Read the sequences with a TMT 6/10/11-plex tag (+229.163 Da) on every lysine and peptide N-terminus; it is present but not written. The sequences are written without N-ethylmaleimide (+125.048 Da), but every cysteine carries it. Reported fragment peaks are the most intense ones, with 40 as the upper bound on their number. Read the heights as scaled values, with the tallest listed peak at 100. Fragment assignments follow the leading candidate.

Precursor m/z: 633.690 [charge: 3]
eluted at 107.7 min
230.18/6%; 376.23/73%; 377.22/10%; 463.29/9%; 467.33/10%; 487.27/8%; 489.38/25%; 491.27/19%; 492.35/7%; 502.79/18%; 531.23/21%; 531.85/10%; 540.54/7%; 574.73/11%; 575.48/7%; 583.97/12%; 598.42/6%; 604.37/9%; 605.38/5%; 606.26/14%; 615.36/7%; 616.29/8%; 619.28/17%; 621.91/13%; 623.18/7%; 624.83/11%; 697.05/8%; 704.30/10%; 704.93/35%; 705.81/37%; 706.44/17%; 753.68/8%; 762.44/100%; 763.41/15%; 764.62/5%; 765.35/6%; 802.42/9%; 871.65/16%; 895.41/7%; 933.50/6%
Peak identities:
376.23  y1+ +K
489.38  y2+ +I
895.41  y6+
802.42  b6+
933.50  b7+ +M
467.33  b7++
502.79  b8++ +A
531.23  b9++ +G
574.73  b10++ +S
705.81  b12++ +DF
762.44  b13++ +I
619.28  y3-NH3+
623.18  b11-H2O++
697.05  b12-H2O++
377.22  y1+ iso1
Top candidate: ASLVAMMAGSDFIK (0.90)
Modified residues: only the fixed ones; Calculated mass: 1898.0411 Da; Bonds covered: 7 of 13; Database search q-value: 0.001; Protein: Deoxyribose-phosphate aldolase (Dera, Q91YP3); Species: Mus musculus

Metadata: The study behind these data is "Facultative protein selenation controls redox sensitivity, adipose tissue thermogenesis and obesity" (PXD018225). Source organism: Mus musculus. Digestion enzyme: trypsin. The fragmentation method was CID, and the measurements were made on LTQ Orbitrap Velos. Fragment tolerance: 0.5 m/z.